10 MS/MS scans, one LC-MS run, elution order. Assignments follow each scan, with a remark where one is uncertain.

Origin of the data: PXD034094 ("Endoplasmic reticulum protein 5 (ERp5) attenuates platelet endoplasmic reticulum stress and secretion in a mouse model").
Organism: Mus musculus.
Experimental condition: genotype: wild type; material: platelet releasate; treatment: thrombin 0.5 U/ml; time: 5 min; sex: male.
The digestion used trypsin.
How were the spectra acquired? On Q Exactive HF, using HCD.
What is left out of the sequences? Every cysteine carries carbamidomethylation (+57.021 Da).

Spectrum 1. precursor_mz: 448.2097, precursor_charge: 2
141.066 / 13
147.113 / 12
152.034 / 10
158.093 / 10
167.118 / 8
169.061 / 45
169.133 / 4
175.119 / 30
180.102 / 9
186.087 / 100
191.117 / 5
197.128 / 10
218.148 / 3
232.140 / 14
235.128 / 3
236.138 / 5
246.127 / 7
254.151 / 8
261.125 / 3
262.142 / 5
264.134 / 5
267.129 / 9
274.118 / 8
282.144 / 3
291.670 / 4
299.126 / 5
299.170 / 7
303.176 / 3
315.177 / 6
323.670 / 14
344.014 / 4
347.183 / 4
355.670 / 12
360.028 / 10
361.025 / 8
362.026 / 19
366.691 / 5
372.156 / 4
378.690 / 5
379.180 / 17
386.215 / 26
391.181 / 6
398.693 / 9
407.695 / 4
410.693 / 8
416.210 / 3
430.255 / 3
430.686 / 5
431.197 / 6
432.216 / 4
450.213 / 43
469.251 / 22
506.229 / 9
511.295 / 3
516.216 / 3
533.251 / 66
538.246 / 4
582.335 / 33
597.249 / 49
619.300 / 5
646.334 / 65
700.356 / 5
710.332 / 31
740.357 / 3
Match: GQIM[Oxidation]AM[Oxidation]GR - 0.99
Formula: C34H62N12O12S2 | Precursor neutral mass: 894.405 Da | Order not fixed by the main ion series: G1-Q2
Labelled peaks: 158.093 a2; 169.061 b2-17; 175.119 y1; 186.087 b2; 232.140 y2; 261.125 int. IM[Oxidation]; 267.129 y5-64(2+); 282.144 b3-17; 299.126 y5(2+); 299.170 b3; 315.177 y3-64; 323.670 y6-64(2+); 355.670 y6(2+); 379.180 y3; 386.215 y4-64; 416.210 precursor-64(2+); 450.213 y4; 533.251 y5-64; 597.249 y5; 646.334 y6-64; 710.332 y6

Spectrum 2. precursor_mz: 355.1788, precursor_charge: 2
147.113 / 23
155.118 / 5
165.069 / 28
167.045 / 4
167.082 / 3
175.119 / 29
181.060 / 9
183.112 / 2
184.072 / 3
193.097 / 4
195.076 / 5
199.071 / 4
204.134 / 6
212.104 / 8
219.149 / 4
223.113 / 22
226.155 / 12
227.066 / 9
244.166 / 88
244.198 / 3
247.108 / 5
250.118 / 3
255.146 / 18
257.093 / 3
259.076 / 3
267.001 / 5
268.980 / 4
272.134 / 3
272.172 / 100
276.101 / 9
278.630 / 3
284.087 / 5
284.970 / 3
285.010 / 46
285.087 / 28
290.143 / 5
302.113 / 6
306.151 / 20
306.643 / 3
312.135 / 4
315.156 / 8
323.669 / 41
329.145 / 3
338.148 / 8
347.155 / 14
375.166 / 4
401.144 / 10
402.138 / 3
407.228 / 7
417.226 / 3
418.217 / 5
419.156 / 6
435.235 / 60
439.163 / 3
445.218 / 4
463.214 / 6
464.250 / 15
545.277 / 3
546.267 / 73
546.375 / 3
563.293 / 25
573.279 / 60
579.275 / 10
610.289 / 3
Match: unknown
Precursor neutral mass: 708.343 Da

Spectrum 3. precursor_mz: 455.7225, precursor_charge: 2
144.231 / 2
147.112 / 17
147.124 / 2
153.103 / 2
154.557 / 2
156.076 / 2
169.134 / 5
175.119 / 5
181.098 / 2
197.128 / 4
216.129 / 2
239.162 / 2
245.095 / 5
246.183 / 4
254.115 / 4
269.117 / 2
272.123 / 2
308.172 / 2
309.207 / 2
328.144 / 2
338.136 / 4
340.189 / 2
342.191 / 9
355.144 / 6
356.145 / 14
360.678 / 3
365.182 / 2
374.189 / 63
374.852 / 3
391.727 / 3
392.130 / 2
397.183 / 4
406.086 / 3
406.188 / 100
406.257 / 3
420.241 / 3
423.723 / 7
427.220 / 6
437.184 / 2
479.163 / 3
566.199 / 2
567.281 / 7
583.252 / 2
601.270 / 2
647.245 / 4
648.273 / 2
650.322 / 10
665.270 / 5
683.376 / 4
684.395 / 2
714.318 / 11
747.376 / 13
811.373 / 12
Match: VPM[Oxidation]M[Oxidation]SSVK - 0.99
Formula: C37H67N9O13S2 | Protein: Plasma protease C1 inhibitor (Serping1, P97290) | Precursor neutral mass: 909.430 Da | Order not fixed by the main ion series: none
Labelled peaks: 147.112 y1; 169.134 a2; 197.128 b2; 245.095 int. PM[Oxidation]; 246.183 y2; 374.189 y7-64(2+); 392.130 int. PM[Oxidation]M[Oxidation]; 397.183 y7-18(2+); 406.188 y7(2+); 420.241 y4; 423.723 precursor-64(2+); 479.163 int. PM[Oxidation]M[Oxidation]S; 566.199 int. PM[Oxidation]M[Oxidation]SS; 567.281 y5; 647.245 b6-18; 650.322 y6-64; 665.270 b6; 714.318 y6; 747.376 y7-64; 811.373 y7

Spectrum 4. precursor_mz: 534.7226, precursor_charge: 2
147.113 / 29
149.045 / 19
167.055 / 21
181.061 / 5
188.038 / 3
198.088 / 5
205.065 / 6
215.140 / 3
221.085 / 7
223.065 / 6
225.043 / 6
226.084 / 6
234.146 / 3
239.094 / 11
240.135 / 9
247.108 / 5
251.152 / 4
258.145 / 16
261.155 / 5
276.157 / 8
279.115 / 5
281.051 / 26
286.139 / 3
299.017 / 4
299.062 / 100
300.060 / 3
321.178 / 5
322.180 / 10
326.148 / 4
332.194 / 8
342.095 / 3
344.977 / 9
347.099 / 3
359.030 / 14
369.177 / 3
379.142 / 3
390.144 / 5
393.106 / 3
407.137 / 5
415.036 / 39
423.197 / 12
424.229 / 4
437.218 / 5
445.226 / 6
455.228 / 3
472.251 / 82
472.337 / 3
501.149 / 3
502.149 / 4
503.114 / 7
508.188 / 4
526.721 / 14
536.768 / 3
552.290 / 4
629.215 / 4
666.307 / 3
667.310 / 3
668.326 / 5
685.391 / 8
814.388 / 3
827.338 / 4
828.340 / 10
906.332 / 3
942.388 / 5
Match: unknown
Precursor neutral mass: 1067.431 Da

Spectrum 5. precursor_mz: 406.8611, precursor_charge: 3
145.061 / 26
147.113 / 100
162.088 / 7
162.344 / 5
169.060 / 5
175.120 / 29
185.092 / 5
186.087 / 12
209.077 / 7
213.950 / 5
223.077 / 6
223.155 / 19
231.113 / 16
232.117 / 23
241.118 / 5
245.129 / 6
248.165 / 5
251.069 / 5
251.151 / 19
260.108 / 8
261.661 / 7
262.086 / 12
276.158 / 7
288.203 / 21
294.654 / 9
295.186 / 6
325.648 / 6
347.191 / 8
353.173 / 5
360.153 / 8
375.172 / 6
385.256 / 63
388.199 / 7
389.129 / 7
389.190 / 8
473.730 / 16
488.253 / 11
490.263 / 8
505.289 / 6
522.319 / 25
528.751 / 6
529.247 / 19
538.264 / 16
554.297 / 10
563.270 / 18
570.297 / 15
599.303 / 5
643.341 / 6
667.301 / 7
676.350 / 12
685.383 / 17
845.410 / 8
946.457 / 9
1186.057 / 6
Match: SGQTCYHPIR - 0.99
Formula: C51H79N17O16S | Protein: Cathepsin Z (Ctsz, Q9WUU7) | Precursor neutral mass: 1217.561 Da | Order not fixed by the main ion series: S1-G2
Labelled peaks: 145.061 b2; 175.120 y1; 261.661 y4(2+); 288.203 y2; 385.256 y3; 473.730 y7(2+); 505.289 y4-17; 522.319 y4; 528.751 y8-18(2+); 529.247 y8-17(2+); 685.383 y5; 845.410 y6; 946.457 y7

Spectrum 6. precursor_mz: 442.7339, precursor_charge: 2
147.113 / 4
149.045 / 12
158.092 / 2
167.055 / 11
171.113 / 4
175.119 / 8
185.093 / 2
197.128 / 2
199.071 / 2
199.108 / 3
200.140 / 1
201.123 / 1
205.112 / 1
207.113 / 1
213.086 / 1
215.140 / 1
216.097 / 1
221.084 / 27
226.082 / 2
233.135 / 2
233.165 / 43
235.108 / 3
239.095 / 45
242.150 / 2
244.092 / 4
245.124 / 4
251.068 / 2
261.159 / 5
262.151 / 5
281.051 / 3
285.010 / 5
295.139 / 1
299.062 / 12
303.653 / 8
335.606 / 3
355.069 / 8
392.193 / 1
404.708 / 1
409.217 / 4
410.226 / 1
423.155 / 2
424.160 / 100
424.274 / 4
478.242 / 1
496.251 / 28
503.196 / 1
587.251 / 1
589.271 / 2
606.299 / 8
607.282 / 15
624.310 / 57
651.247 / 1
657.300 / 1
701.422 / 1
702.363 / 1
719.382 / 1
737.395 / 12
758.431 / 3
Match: FLQSFSR - 0.99
Formula: C41H61N11O11 | Protein: Multimerin-1 (Mmrn1, B2RPV6) | Precursor neutral mass: 883.453 Da | Order not fixed by the main ion series: none
Labelled peaks: 158.092 y1-17; 175.119 y1; 207.113 int. SF-28; 216.097 int. QS; 233.165 a2; 235.108 int. SF; 242.150 int. LQ; 245.124 y2-17; 261.159 b2; 262.151 y2; 303.653 y5-18(2+); 392.193 y3-17; 409.217 y3; 478.242 y4-18; 496.251 y4; 607.282 y5-17; 624.310 y5; 719.382 y6-18; 737.395 y6

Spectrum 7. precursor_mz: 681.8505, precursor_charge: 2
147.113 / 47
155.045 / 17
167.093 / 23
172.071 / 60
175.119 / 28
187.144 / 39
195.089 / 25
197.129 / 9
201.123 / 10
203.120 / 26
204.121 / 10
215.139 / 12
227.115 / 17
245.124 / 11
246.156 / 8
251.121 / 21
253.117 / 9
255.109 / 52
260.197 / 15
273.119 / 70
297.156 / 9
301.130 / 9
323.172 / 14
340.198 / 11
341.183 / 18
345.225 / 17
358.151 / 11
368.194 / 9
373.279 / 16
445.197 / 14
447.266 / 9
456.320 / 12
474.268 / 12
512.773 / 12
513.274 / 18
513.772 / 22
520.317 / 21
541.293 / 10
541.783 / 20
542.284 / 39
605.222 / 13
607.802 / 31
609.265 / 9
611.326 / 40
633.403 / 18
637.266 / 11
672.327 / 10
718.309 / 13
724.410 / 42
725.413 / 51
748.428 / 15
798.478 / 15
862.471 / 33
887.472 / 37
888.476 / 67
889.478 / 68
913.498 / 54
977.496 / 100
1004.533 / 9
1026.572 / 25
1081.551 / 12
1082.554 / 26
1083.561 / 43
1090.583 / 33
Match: unassigned
Precursor neutral mass: 1361.686 Da

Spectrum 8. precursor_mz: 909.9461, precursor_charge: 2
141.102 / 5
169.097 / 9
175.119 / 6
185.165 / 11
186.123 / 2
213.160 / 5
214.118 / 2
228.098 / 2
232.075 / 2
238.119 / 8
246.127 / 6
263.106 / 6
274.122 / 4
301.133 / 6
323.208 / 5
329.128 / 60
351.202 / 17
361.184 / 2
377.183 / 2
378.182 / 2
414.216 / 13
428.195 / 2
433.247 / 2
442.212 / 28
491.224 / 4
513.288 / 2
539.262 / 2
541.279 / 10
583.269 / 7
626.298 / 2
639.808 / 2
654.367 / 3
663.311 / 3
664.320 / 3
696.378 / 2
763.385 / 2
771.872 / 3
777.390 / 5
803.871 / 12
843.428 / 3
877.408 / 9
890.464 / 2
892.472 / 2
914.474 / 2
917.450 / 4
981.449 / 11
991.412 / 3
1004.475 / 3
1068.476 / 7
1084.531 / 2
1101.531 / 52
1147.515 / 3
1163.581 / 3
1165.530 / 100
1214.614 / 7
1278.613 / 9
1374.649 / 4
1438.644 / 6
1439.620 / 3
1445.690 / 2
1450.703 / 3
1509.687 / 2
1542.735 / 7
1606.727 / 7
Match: VIPACLPSPNYM[Oxidation]VADR - 0.99
Formula: C79H127N21O24S2 | Protein: Plasminogen (Plg, P20918) | Precursor neutral mass: 1817.878 Da | Order not fixed by the main ion series: V1-I2, P9-V13, A14-D15
Labelled peaks: 175.119 y1; 185.165 a2; 213.160 b2; 329.128 int. PAC; 361.184 y3; 442.212 int. IPAC; 491.224 y8(2+); 513.288 a5; 539.262 int. PACLP; 541.279 b5; 583.269 y10(2+); 626.298 int. PACLPS; 639.808 y11(2+); 654.367 b6; 771.872 y14-64(2+); 803.871 y14(2+); 917.450 y8-64; 981.449 y8; 1004.475 y9-64; 1068.476 y9; 1101.531 y10-64; 1147.515 y10-18; 1165.530 y10; 1214.614 y11-64; 1278.613 y11; 1374.649 y12-64; 1438.644 y12; 1445.690 y13-64; 1509.687 y13; 1542.735 y14-64; 1606.727 y14

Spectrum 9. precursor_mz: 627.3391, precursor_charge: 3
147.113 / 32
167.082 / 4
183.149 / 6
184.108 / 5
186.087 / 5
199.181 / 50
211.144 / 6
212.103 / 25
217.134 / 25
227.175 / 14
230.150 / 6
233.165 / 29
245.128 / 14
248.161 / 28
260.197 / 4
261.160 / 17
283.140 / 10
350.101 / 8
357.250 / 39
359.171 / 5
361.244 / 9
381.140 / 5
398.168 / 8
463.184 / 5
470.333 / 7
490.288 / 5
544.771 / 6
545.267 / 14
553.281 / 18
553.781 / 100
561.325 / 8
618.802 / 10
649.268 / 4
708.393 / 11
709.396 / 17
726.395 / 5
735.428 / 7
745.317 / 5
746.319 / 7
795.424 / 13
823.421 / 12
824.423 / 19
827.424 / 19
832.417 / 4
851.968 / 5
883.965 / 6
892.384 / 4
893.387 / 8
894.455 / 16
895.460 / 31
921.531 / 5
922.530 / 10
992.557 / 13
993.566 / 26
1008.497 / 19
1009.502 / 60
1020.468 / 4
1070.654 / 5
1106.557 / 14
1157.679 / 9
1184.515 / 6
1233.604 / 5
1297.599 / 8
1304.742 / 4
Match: ILSDM[Oxidation]FSTEKEILPLK - 0.99
Formula: C85H142N18O27S | Protein: Carboxylesterase 1C (Ces1c, P23953) | Precursor neutral mass: 1878.995 Da | Order not fixed by the main ion series: S3-D4, T8-E11
Labelled peaks: 147.113 y1; 199.181 a2; 227.175 b2; 260.197 y2; 350.101 int. SDM[Oxidation]; 357.250 y3; 463.184 int. LSDM[Oxidation]; 470.333 y4; 726.395 y12(2+); 795.424 y14-64(2+); 827.424 y14(2+); 851.968 y15-64(2+); 883.965 y15(2+); 1070.654 y9; 1157.679 y10; 1233.604 b11-64; 1297.599 b11; 1304.742 y11

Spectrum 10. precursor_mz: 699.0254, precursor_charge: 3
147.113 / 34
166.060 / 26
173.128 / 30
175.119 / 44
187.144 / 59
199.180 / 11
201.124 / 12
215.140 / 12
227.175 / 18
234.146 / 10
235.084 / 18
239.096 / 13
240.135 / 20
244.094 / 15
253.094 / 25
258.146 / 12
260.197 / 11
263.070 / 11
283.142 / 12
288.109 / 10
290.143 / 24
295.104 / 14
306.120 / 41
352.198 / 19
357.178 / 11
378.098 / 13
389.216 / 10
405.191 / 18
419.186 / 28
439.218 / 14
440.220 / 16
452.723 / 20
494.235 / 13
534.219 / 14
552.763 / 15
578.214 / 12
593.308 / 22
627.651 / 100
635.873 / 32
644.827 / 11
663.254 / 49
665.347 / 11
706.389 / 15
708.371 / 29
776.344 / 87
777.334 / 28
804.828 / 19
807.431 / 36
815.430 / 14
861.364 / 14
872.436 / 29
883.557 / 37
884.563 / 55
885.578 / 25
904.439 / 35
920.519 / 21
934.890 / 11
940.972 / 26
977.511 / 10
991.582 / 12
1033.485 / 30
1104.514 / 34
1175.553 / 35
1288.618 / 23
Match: TLHDQLVLAAEKLEDEDR - 0.99
Formula: C89H147N25O33 | Protein: Angiotensinogen (Agt, P11859) | Precursor neutral mass: 2094.054 Da | Order not fixed by the main ion series: D4-L6
Labelled peaks: 175.119 y1; 187.144 a2; 215.140 b2; 240.135 int. EK-18; 244.094 int. DQ; 253.094 int. HD; 258.146 int. EK; 290.143 y2; 352.198 b3; 357.178 int. DQL; 419.186 y3; 452.723 y7(2+); 494.235 int. LHDQ; 534.219 y4; 552.763 y9(2+); 627.651 y16(3+); 644.827 y11(2+); 663.254 y5; 665.347 y17(3+); 708.371 b6; 776.344 y6; 807.431 b7; 872.436 y15(2+); 904.439 y7; 920.519 b8; 940.972 y16(2+); 1033.485 y8; 1104.514 y9; 1175.553 y10; 1288.618 y11